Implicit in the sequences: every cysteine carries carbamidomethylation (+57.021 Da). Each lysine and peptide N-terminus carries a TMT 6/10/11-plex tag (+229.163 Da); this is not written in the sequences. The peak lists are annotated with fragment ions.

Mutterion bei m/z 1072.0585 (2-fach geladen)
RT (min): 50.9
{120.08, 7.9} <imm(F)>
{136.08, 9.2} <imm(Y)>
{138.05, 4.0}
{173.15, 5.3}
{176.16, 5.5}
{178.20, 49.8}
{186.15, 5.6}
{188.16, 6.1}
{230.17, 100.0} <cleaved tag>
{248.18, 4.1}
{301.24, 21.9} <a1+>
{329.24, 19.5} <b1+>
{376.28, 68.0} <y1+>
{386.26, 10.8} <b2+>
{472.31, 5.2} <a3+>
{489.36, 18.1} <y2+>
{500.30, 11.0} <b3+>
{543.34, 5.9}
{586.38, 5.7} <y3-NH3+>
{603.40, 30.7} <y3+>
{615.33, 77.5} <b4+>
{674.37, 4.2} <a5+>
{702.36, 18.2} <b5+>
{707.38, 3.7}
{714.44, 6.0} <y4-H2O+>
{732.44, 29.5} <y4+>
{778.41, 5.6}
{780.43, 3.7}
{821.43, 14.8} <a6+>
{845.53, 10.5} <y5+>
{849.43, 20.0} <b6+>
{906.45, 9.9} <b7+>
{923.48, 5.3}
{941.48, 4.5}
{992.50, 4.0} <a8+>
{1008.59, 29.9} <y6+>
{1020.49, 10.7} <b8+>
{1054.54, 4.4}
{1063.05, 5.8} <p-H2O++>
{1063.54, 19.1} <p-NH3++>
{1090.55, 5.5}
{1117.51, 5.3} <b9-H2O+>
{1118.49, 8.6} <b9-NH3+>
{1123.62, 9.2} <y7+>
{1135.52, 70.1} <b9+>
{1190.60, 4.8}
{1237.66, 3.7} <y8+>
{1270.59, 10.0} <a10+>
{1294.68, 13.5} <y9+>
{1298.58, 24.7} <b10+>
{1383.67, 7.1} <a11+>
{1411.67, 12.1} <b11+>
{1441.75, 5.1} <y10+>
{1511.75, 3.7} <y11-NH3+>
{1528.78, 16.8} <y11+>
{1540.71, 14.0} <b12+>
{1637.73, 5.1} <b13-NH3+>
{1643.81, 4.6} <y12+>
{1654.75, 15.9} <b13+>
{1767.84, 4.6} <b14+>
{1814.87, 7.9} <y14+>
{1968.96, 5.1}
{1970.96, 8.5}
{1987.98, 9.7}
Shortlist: {"VGNDSFGNDYIENLK": 0.99}
Modifications: only the fixed ones | Mass error: +1.2 ppm | Matched intensity: 85% | Cleavages seen: 14 of 14 | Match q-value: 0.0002 | Measured neutral mass: 2142.102 Da | Stretches of unproven order: none

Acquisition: Taxonomy: Mus musculus. The sample: run type: fraction series; material: liver; genotype: Hlcs floxed; time: 24 h fasted; tmt mix: eGFP-injected control and iCre-injected Hlcs liver knockout; fraction: 1. The sample was digested using trypsin. Mass spectrometer Orbitrap Fusion Lumos, fragmentation HCD.